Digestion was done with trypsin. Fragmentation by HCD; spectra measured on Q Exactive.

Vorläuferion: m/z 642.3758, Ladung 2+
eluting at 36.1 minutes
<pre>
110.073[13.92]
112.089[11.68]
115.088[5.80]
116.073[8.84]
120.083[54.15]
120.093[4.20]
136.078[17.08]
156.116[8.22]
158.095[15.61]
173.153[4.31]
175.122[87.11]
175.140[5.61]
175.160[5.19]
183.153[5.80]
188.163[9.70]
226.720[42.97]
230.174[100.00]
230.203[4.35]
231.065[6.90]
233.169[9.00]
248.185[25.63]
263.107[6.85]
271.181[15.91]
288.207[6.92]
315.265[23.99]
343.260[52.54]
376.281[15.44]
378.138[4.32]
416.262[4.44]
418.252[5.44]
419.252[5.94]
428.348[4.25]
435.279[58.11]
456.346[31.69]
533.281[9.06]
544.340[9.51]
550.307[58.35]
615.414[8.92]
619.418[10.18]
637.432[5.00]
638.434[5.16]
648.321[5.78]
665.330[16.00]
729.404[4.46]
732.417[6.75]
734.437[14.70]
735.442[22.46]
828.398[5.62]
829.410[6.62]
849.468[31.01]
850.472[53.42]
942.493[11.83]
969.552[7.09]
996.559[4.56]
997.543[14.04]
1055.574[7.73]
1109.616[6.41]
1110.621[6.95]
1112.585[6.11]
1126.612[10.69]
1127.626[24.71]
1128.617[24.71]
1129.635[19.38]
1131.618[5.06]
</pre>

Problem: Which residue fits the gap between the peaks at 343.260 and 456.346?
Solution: The separation is 113.086, consistent with leucine or isoleucine (L/I) at residue mass 113.084.

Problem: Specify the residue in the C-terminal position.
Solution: Arginine (R)

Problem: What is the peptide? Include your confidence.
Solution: [+229.1629]-LLYN[+0.9840]DFLR 0.99

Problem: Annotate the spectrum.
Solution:
* 112.089 = imm R-NH3
* 120.083 = imm F
* 136.078 = imm Y
* 158.095 = y1-NH3
* 175.122 = y1
* 230.174 = intact tag
* 231.065 = internal N[+0.9840]D
* 263.107 = internal DF
* 271.181 = y2-NH3
* 288.207 = y2
* 315.265 = a1
* 343.260 = b1
* 378.138 = internal N[+0.9840]DF
* 418.252 = y3-NH3
* 428.348 = a2
* 435.279 = y3
* 456.346 = b2
* 533.281 = y4-NH3
* 550.307 = y4
* 619.418 = b3
* 665.330 = y5
* 734.437 = b4
* 828.398 = y6
* 849.468 = b5
* 1109.616 = b7
* 1110.621 = b7 13C

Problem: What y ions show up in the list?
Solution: y1, y2, y3, y4, y5 and y6.

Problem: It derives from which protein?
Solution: Hydroxymethylglutaryl-CoA synthase (HMGS, P54873), residues 261 to 268 (not unique: other genes encoding it, 1).

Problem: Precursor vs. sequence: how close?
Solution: Error +19.2 ppm vs. calculated m/z 642.3635.